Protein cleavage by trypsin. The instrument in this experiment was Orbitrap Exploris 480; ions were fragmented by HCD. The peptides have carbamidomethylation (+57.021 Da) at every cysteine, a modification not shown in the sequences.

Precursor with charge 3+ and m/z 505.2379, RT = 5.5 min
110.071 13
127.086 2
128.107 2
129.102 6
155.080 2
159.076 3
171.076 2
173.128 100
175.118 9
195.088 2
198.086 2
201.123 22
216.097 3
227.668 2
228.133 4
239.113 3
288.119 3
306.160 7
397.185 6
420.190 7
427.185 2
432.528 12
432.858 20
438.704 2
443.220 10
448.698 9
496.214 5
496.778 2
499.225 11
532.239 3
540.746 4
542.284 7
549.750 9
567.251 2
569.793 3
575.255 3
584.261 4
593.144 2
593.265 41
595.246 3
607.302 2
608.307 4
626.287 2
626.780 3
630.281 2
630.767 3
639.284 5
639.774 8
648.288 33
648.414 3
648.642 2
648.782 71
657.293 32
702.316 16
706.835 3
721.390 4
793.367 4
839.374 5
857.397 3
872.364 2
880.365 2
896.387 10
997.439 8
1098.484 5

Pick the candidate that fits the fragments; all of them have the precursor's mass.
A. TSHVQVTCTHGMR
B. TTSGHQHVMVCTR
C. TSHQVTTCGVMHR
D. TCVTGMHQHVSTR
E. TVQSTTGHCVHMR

TVQSTTGHCVHMR, option E. Matched b and y ions: 3 for A, 2 for B, 4 for C, 2 for D and 16 for E.

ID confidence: 99%
Annotation:
175.118: y1
306.160: y2
443.220: y3
542.284: y4
702.316: y5
839.374: y6
420.190: y6^2+
896.387: y7
448.698: y7^2+
997.439: y8
499.225: y8^2+
1098.484: y9
549.750: y9^2+
593.265: y10^2+
657.293: y11^2+
201.123: b2
540.746: y9-H2O^2+
584.261: y10-H2O^2+
648.288: y11-H2O^2+
648.782: y11-NH3^2+
173.128: a2
159.076: int TG
195.088: int GH
198.086: int QS-H2O
216.097: int QS
228.133: int VQ
110.071: imm. H